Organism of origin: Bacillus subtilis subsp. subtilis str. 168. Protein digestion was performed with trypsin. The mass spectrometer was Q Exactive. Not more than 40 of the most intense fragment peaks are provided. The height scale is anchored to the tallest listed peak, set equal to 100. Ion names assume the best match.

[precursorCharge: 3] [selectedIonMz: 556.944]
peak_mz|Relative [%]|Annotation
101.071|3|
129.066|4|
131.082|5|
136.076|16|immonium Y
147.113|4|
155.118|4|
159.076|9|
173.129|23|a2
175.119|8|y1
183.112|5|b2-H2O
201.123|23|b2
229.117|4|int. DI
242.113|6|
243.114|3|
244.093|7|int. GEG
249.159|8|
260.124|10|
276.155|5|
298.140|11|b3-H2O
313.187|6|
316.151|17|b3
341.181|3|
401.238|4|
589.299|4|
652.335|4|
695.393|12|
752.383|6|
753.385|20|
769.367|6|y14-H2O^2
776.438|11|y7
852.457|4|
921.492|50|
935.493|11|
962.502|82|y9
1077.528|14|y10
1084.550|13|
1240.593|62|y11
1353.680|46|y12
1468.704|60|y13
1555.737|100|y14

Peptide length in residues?
Peptide length = 15 residues.

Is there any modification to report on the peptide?
No, none to report.

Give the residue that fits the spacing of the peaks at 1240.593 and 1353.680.
A gap of 113.087 fits leucine or isoleucine (L/I), residue mass 113.084.

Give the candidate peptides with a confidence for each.
ISDIYDGEGITSSRR - confident

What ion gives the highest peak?
You are looking at y14 at m/z 1555.737, which corresponds to the last 14 residues (SDIYDGEGITSSRR), charge 1+.